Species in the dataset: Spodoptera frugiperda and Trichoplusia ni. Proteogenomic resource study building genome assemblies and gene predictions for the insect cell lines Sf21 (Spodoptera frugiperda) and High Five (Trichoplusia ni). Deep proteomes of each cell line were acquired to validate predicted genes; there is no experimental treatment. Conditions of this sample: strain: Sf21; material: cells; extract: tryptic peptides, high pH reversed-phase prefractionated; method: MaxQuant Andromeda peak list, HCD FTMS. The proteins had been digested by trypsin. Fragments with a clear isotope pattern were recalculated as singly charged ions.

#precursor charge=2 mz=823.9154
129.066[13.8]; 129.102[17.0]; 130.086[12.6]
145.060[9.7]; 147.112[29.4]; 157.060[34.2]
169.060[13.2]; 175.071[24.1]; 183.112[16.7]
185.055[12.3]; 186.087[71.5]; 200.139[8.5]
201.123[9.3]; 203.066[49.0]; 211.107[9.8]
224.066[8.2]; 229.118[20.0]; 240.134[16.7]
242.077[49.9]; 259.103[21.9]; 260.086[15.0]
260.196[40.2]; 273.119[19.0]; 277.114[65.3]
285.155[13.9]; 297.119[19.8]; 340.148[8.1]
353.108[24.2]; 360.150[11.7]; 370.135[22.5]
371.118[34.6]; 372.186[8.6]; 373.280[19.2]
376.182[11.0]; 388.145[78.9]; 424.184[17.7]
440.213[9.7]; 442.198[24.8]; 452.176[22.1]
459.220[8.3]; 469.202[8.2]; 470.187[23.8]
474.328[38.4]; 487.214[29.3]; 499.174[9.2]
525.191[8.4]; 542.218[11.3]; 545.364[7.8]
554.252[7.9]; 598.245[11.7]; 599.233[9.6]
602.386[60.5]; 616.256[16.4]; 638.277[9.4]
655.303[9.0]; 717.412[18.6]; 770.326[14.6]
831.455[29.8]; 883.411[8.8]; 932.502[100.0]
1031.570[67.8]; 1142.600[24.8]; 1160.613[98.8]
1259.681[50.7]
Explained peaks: 129.066 (int GA), 129.102 (y1-H2O), 130.086 (y1-NH3), 145.060 (int SG), 147.112 (y1), 175.071 (a2), 183.112 (int VT-H2O), 185.055 (b2-H2O), 186.087 (int GQ), 201.123 (int VT), 203.066 (b2), 211.107 (int VE-H2O), 229.118 (int VE), 242.077 (b3-H2O), 260.086 (b3), 260.196 (y2), 273.119 (int SGQ), 285.155 (int GQV), 360.150 (a4), 370.135 (b4-H2O), 371.118 (b4-NH3), 372.186 (int SGQV), 373.280 (y3), 388.145 (b4), 459.220 (a5), 469.202 (b5-H2O), 470.187 (b5-NH3), 474.328 (y4), 487.214 (b5), 545.364 (y5), 598.245 (b6-H2O), 599.233 (b6-NH3), 602.386 (y6), 616.256 (b6), 717.412 (y7), 831.455 (y8), 932.502 (y9), 1031.570 (y10), 1142.600 (y11-H2O), 1160.613 (y11), 1259.681 (y12)
Best hit: N[Deamidated]SGQVEVTNDGATILK
ID confidence: strong
Calculated mass: 1645.8159 Da; Error: +0.2 ppm; Source protein: T-complex protein 1 subunit beta (LOC118263692, A0A9R0CWS6); Species: Spodoptera frugiperda; Order taken from the database: N1-S2